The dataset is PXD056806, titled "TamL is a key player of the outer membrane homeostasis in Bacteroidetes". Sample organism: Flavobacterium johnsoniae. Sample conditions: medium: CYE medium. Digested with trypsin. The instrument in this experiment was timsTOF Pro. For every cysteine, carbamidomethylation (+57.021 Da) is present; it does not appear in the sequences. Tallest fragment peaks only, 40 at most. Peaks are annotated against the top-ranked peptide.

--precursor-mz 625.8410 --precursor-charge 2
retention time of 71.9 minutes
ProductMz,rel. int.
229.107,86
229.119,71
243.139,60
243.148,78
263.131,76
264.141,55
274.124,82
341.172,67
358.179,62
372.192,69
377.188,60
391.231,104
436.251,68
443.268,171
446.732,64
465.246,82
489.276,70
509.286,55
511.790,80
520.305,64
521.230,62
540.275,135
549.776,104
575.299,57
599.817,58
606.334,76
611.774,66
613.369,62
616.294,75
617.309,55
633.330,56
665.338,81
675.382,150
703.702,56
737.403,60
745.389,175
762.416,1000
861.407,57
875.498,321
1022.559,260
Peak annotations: 391.23 y(3), 675.38 y(6), 762.42 y(7), 875.50 y(8), 1022.56 y(9), 511.79 y(9) 2+, 229.12 b(2), 489.28 b(4), 633.33 b(6), 745.39 y(7)-NH3, 358.18 b(3)-H2O
Interpretation: EVFISGLNKPF
Reliability: secure, 99%
Other contenders: none in contention
Modified residues: none; Precursor mass error: -2.6 ppm; Bond coverage: 6 of 10; Precursor neutral mass: 1249.667 Da; Residues the ladder does not order: E1-V2, L7-N8, K9-F11